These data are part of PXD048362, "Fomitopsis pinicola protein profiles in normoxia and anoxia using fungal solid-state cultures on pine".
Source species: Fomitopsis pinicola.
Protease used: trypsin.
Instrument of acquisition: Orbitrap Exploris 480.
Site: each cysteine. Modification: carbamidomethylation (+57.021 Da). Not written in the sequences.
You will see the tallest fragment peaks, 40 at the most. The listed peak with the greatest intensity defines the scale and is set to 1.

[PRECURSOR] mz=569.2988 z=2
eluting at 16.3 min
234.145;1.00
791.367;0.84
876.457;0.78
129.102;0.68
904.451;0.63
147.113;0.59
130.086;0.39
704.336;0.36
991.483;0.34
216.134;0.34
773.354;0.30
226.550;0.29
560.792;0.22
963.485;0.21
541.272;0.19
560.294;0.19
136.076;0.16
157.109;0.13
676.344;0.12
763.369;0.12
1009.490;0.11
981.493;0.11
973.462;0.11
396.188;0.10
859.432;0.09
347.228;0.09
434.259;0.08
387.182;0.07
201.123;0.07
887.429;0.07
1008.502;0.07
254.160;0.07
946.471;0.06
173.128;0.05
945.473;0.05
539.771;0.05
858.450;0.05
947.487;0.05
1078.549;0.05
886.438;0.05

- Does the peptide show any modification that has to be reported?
  No, none to report.

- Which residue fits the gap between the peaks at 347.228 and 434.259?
  The gap amounts to 87.031; the matching residue is serine (S) at residue mass 87.032.

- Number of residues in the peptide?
  Peptide length = 10 residues.

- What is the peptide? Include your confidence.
  RPESAYSLSK
ID confidence: 99%
Also possible: none found

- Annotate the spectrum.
  m/z 129.102: y1-H2O
m/z 130.086: y1-NH3
m/z 136.076: Y immonium
m/z 147.113: y1
m/z 173.128: int SL-CO
m/z 201.123: int SL
m/z 216.134: y2-H2O
m/z 234.145: y2
m/z 254.160: b2
m/z 347.228: y3
m/z 387.182: b7-H2O++
m/z 396.188: b7++
m/z 434.259: y4
m/z 541.272: b5
m/z 560.294: precursor-H2O++
m/z 560.792: precursor-H2O++ isotope
m/z 676.344: a6
m/z 704.336: b6
m/z 763.369: a7
m/z 773.354: b7-H2O
m/z 791.367: b7
m/z 876.457: a8
m/z 886.438: b8-H2O
m/z 887.429: b8-NH3
m/z 904.451: b8
m/z 963.485: y9-H2O
m/z 981.493: y9
m/z 991.483: b9

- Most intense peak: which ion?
  m/z 234.145 is identified as y2, representing the last 2 residues (SK), charge 1+.

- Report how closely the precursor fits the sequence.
  Theoretical m/z = 569.2986, thus error = +0.4 ppm.

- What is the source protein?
  NAD(P)-binding protein (DAEQUDRAFT_767562, A0A165NJR9, Daedalea quercina), residues 169 to 178 (shared; other genes: 1).

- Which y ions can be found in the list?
  y1, y2, y3, y4 and y9.